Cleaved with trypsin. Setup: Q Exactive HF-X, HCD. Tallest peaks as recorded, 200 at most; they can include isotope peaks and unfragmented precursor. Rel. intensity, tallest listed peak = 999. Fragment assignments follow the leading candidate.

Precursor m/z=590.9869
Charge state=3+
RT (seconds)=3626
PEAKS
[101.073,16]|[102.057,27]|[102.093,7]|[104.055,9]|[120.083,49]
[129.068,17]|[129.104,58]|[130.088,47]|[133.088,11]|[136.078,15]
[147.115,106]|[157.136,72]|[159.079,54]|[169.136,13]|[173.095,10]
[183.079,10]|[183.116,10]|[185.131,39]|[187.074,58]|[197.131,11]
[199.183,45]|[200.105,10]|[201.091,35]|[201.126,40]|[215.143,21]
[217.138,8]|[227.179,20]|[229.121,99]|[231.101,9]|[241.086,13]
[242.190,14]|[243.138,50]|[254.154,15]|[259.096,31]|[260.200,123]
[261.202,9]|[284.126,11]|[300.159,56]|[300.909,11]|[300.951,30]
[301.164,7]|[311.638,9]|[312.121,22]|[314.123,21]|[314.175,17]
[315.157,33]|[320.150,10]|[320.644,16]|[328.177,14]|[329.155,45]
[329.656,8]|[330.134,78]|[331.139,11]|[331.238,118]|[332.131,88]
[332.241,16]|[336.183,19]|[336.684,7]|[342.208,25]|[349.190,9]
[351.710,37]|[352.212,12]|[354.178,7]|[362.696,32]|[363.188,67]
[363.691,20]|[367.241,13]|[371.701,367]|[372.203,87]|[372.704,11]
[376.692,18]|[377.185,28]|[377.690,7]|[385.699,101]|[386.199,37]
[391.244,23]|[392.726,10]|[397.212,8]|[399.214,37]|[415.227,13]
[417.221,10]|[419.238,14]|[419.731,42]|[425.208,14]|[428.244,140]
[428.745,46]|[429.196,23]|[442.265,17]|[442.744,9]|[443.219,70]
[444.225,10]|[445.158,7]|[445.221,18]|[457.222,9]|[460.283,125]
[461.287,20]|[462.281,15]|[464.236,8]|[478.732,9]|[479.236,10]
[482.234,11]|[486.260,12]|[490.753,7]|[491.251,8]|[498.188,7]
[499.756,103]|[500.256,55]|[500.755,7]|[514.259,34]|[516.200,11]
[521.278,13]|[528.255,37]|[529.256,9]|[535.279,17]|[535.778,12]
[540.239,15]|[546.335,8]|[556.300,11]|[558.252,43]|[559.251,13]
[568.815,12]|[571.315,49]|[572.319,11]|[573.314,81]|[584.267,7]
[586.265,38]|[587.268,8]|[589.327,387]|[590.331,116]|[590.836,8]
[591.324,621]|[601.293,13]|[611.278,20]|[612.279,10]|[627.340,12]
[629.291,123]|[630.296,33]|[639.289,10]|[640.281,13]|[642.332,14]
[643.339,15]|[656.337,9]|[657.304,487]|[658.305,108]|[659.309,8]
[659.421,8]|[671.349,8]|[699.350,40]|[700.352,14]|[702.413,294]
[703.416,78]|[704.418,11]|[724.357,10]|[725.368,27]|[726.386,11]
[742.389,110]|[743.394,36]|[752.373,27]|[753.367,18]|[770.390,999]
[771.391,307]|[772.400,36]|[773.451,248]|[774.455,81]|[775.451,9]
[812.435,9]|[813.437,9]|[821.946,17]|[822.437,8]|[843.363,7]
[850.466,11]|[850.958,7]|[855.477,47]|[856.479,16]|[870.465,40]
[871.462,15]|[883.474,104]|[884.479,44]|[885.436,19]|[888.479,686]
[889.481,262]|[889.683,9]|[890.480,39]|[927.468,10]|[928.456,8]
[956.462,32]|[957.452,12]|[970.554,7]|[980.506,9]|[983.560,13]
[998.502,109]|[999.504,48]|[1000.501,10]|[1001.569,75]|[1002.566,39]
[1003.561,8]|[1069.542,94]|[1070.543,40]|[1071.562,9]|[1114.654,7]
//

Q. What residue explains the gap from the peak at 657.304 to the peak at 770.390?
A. The gap is 113.086, which matches leucine or isoleucine (L/I), residue mass 113.084.

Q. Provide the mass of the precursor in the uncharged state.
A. (m/z − 1.00728) × 3 = 1769.939 Da.

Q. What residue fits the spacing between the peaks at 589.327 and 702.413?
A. A difference of 113.086 is observed; it matches leucine or isoleucine (L/I), residue mass 113.084.

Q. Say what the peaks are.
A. y1 +K 147.115 | y2 +L 260.200 | y3 +A 331.238 | y4 +E 460.283 | y5 +E 589.327 | y6 +I 702.413 | y6^2+ 351.710 | y7 +A 773.451 | y8 +D 888.479 | y9 +I 1001.569 | y10 +L 1114.654 | y14^2+ 821.946 | y15^2+ +G 850.466 | b2 +AG 129.068 | b4 +NR 399.214 | b5 +E 528.255 | b6 +E 657.304 | b6^2+ 329.155 | b7 +L 770.390 | b7^2+ 385.699 | b8 +I 883.474 | b9 +D 998.502 | b9^2+ 499.756 | b10 +A 1069.542 | b10^2+ 535.279 | b12^2+ +IE 656.337 | y1-H2O 129.104 | y1-NH3 130.088 | y2-H2O 242.190 | y5-H2O 571.315 | y8-H2O 870.465 | y9-H2O 983.560 | b6-H2O 639.289 | b6-NH3 640.281 | b6-H2O^2+ 320.150 | b6-NH3^2+ 320.644 | b7-H2O 752.373 | b7-NH3 753.367 | b7-H2O^2+ 376.692 | b7-NH3^2+ 377.185 | b9-H2O^2+ 490.753 | a2 101.073 | a7 742.389 | a8 855.477 | internal-AI-CO 157.136 | internal-DA-CO 159.079 | internal-EA-CO 173.095 | internal-EA-H2O 183.079 | internal-AI 185.131 | internal-DA 187.074 | internal-LI-CO 199.183 | internal-EA 201.091 | internal-ID-CO 201.126 | internal-EL-CO 215.143 | internal-LI 227.179 | internal-ID 229.121 | internal-EE-CO 231.101 | internal-EE-H2O 241.086 | internal-EL 243.138 | internal-EE 259.096 | internal-IDA 300.159 | internal-EEA-H2O 312.121 | internal-AIE 314.175 | internal-GNR 328.177 | internal-EEA 330.134 | internal-LID 342.208 | internal-AIEE 443.219 | internal-GNRE 457.222 | immonium E 102.057 | y2 iso1 261.202 | internal-IDA iso1 301.164 | b6^2+ iso1 329.656 | internal-EEA iso1 331.139 | y3 iso1 332.241 | y6^2+ iso1 352.212 | b7-NH3^2+ iso1 377.690 | b7^2+ iso1 386.199 | internal-AIEE iso1 444.225 | y4 iso1 461.287 | b9-H2O^2+ iso1 491.251 | b9^2+ iso1 500.256 | b9^2+ iso2 500.755 | b5 iso1 529.256 | b10^2+ iso1 535.778 | y5-H2O iso1 572.319 | y5 iso1 590.331 | b6 iso1 658.305 | b6 iso2 659.309 | y6 iso1 703.416 | y6 iso2 704.418 | a7 iso1 743.394 | b7 iso1 771.391 | b7 iso2 772.400 | y7 iso1 774.455 | y7 iso2 775.451 | a8 iso1 856.479 | y8-H2O iso1 871.462 | b8 iso1 884.479 | y8 iso1 889.481 | y8 iso2 890.480 | b9 iso1 999.504 | b9 iso2 1000.501 | y9 iso1 1002.566 | y9 iso2 1003.561 | b10 iso1 1070.543

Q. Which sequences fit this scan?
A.
1. AGNREELIDAIEEALK 99%

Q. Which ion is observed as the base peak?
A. The identity of the m/z 770.390 peak is b7: the first 7 residues (AGNREEL), charge 1+.